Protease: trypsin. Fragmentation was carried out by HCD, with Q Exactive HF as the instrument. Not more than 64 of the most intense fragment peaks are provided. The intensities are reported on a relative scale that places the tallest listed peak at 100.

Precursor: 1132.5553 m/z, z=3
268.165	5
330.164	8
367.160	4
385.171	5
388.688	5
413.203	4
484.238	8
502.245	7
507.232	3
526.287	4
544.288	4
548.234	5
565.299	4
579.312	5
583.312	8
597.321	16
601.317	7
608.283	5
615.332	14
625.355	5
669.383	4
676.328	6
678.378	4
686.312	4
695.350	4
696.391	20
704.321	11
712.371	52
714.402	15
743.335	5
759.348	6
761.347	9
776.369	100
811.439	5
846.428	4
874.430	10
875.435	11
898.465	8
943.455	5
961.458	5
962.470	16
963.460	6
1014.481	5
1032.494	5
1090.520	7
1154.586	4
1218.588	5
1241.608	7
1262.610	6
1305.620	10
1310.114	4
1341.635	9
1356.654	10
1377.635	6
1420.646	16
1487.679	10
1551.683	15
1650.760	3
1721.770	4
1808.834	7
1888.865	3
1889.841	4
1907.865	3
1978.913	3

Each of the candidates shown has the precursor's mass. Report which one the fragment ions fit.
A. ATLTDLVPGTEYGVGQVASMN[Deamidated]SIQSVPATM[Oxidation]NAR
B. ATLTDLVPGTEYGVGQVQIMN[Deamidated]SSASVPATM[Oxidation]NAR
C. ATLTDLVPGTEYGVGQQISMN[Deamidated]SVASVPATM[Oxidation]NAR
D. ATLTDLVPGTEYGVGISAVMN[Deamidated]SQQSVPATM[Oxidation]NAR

Candidate D, ATLTDLVPGTEYGVGISAVMN[Deamidated]SQQSVPATM[Oxidation]NAR.

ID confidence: 99%
Peak identities:
ion	m/z
b3-H2O	268.165
internal-LTD	330.164
internal-PGTE	385.171
y7^2	388.688
b5-H2O	484.238
b5	502.245
y4	507.232
internal-PGTEY	548.234
b6-H2O	597.321
y5	608.283
b6	615.332
b7-H2O	696.391
y7-CH4SO	712.371
b7	714.402
y7-NH3	759.348
y7	776.369
y8-CH4SO	811.439
y8	875.435
y18^2	961.458
y9	962.470
y10	1090.520
y11-CH4SO	1154.586
y11	1218.588
y12	1305.620
y26^2	1341.635
y13-CH4SO	1356.654
y13	1420.646
y14-CH4SO	1487.679
y14	1551.683
y15	1650.760
y16	1721.770
y17	1808.834
y19	1978.913